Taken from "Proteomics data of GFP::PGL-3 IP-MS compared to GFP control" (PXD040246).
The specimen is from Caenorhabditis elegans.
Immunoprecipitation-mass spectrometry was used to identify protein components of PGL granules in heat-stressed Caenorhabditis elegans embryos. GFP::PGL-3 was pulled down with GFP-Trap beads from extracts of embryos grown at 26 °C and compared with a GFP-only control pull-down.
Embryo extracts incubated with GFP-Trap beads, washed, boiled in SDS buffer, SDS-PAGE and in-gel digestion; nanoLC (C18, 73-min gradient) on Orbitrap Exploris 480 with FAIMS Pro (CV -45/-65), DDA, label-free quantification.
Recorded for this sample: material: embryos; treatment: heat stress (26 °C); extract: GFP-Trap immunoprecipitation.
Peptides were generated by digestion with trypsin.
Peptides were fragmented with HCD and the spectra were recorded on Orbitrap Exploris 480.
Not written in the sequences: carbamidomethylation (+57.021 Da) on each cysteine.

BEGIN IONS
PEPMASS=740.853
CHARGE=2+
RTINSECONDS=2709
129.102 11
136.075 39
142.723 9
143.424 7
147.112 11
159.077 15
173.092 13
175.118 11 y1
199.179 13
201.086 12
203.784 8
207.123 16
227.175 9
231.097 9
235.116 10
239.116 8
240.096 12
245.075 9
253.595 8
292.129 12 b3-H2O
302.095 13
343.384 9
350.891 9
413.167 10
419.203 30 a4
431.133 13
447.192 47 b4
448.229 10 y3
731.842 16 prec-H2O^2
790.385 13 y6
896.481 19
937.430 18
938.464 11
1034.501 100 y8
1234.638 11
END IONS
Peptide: (-17.03)-QTPHPFNIDLCR
How sure: good
Source protein: Uncharacterized protein C05D11.1 (C05D11.1, P48053) | Residues: 924-935 | Precursor neutral mass: 1479.691 Da | Order not shown by the fragments: Q1-H4, P5-F6, N7-D9, L10-C11